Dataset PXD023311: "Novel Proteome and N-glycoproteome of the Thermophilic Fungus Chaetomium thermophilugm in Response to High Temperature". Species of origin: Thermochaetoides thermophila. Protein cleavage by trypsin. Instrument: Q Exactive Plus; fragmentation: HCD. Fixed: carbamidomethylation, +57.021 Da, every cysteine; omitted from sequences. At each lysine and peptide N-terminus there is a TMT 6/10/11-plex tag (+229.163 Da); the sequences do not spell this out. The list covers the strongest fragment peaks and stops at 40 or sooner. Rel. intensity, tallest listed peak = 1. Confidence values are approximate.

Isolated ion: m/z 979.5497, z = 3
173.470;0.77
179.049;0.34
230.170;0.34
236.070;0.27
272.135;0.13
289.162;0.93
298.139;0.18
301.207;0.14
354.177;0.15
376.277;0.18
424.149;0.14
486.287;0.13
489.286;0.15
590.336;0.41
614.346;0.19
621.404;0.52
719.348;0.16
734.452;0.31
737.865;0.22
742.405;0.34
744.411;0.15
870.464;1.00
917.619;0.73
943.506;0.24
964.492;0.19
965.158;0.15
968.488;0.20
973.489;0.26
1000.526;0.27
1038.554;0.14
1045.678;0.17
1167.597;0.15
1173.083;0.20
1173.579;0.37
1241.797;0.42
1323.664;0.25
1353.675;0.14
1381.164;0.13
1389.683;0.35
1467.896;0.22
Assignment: QQQQQPAESSQPEPVQPSKK
Confidence: 0.90
Calculated monoisotopic mass: 2935.5972 Da; Precursor mass error: +10.2 ppm; Matched intensity: 44%; Source protein: Ubiquitin carboxyl-terminal hydrolase 19 (CTHT_0024060, G0S547); Protein positions: 447-466; Species: Chaetomium thermophilum; Measured neutral mass: 2935.627 Da
Fragment assignments:
173.470;0.77 [unknown]
179.049;0.34 [unknown]
230.170;0.34 [intact tag]
236.070;0.27 [unknown]
272.135;0.13 [unknown]
289.162;0.93 [unknown]
298.139;0.18 [internal PAE]
301.207;0.14 [unknown]
354.177;0.15 [internal QQP]
376.277;0.18 [y1]
424.149;0.14 [unknown]
486.287;0.13 [b2]
489.286;0.15 [unknown]
590.336;0.41 [unknown]
614.346;0.19 [b3]
621.404;0.52 [y7^2+]
719.348;0.16 [unknown]
734.452;0.31 [y9^2+]
737.865;0.22 [unknown]
742.405;0.34 [b4]
744.411;0.15 [unknown]
870.464;1.00 [b5]
917.619;0.73 [y4]
943.506;0.24 [unknown]
964.492;0.19 [unknown]
965.158;0.15 [unknown]
968.488;0.20 [unknown]
973.489;0.26 [unknown]
1000.526;0.27 [unknown]
1038.554;0.14 [b7]
1045.678;0.17 [y5]
1167.597;0.15 [b8]
1173.083;0.20 [unknown]
1173.579;0.37 [unknown]
1241.797;0.42 [y7]
1323.664;0.25 [unknown]
1353.675;0.14 [unknown]
1381.164;0.13 [unknown]
1389.683;0.35 [unknown]
1467.896;0.22 [y9]